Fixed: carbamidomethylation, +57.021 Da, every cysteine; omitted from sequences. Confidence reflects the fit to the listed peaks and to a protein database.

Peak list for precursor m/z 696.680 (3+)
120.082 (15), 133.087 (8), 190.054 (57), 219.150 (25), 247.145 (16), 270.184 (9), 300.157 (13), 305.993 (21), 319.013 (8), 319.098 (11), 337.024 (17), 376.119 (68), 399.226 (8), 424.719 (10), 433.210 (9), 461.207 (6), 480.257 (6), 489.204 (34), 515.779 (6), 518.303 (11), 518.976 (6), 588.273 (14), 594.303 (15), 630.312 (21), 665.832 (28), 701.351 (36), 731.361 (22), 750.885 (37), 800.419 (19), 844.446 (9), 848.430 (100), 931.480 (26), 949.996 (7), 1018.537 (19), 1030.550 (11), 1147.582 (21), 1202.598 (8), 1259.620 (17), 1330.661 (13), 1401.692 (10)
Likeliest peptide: (+42.01)-M(+15.99)EGLVVAAGGDVSLHNFSAR (confidence 0.99)
Modified residues: acetylation on the N-terminus and oxidation on M1; Elemental formula: C89H142N26O30S; Protein's organism: Homo sapiens; Observed mass: 2087.018 Da; Residues the ladder does not order: G10-D11, F17-R20
Assigned peaks: 120.082 -> imm F, 190.054 -> b1, 270.184 -> internal GLV, 300.157 -> internal EGL, 319.098 -> b2, 376.119 -> b3, 399.226 -> internal EGLV, 461.207 -> a4, 480.257 -> y4, 489.204 -> b4, 515.779 -> y9 2+, 588.273 -> b5, 594.303 -> y5, 630.312 -> y12 2+, 665.832 -> y13 2+, 701.351 -> y14 2+, 731.361 -> y6, 750.885 -> y15 2+, 800.419 -> y16 2+, 844.446 -> y7, 931.480 -> y8, 949.996 -> y19 2+, 1030.550 -> y9, 1202.598 -> y11, 1259.620 -> y12, 1330.661 -> y13, 1401.692 -> y14

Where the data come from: The sample was sourced from Homo sapiens. The peptides result from digestion with trypsin. Fragmentation technique: HCD.